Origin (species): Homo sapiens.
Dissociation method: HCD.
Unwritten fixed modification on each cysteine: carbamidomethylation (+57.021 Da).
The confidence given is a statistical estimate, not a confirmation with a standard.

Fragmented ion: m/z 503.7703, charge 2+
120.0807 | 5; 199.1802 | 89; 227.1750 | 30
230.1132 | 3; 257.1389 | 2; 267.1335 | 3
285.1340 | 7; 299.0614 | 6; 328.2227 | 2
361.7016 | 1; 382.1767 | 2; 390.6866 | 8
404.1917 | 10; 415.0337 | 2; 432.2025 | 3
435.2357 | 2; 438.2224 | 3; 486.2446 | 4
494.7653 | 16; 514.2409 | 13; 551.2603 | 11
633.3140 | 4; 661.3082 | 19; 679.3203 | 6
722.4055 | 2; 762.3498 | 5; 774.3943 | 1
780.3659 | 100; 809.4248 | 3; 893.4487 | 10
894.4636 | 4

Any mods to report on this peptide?
No modification to report.

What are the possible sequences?
#1 LITQFHFT (0.99)

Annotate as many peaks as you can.
y6: 780.37
a2: 199.18
b2: 227.18
y5-H2O: 661.31
p-H2O++: 494.77
int. TQFH: 514.24
y4: 551.26
y7: 893.45
y3: 404.19
y6++: 390.69
int. FH: 285.13
y5: 679.32
F immonium: 120.08
y6-H2O: 762.35
int. TQ: 230.11
y2: 267.13
y7-H2O++: 438.22
int. FHF: 432.20
b3: 328.22
b7-H2O++: 435.24
y6-NH3++: 382.18
int. FH-CO: 257.14
b6-H2O++: 361.70

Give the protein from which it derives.
Receptor-type tyrosine-protein phosphatase alpha (PTPRA, P18433), residues 399 to 406.

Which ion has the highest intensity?
m/z 780.3659 is y6: the last 6 residues (TQFHFT), charge 1+.